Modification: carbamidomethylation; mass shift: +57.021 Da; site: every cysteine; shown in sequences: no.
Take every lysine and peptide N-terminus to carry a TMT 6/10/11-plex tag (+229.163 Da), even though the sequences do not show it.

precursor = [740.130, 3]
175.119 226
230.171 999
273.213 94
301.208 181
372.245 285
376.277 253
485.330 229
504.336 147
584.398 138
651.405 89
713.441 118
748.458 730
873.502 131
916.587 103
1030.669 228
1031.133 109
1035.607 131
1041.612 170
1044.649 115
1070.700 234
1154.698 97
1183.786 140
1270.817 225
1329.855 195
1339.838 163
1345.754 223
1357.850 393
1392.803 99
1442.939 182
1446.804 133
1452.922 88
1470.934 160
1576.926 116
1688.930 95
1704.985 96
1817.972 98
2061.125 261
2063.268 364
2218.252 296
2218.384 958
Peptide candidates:
1. AAIVEKLSSLPFQK | very strong
Mods: only the fixed ones
Chemical formula: C95[13C]12H179N20[15N]3O26
Share of listed intensity explained: 67%
Bonds covered: 13 of 13
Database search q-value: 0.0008
From protein: Nuclear transport factor 2 (NUTF2, P61970)
Position in protein: 50-63
Neutral mass: 2217.368 Da
Order not shown by the fragments: none
Fragment annotation: 230.17 = cleaved tag, 273.21 = a1, 301.21 = b1, 372.25 = b2, 376.28 = y1, 485.33 = b3, 504.34 = y2, 584.40 = b4, 651.41 = y3, 713.44 = b5, 748.46 = y4, 1035.61 = y7, 1070.70 = b6, 1183.79 = b7, 1270.82 = b8, 1329.86 = a9, 1339.84 = b9-H2O, 1357.85 = b9, 1442.94 = a10, 1452.92 = b10-H2O, 1470.93 = b10, 2218.38 = precursor

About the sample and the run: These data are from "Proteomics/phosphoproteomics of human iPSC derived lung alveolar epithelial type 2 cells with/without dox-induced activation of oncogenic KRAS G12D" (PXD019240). Source organism: Homo sapiens. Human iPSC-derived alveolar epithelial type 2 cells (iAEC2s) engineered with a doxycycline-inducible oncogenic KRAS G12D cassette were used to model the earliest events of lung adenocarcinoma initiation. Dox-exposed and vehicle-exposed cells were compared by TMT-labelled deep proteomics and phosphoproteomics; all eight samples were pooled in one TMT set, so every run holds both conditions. Conditions of this sample: strain: iPSC line with NKX2-1 GFP and SFTPC tdTomato reporters; material: iPSC-derived alveolar epithelial type 2 cells; genotype: doxycycline-inducible KRAS G12D in AAVS1; extract: whole proteome; tmt mix: doxycycline vs vehicle. Peptides were produced with trypsin as the protease. Measurements were performed with Q Exactive HF-X as the instrument. Note that fragments of known charge are reported as if singly charged.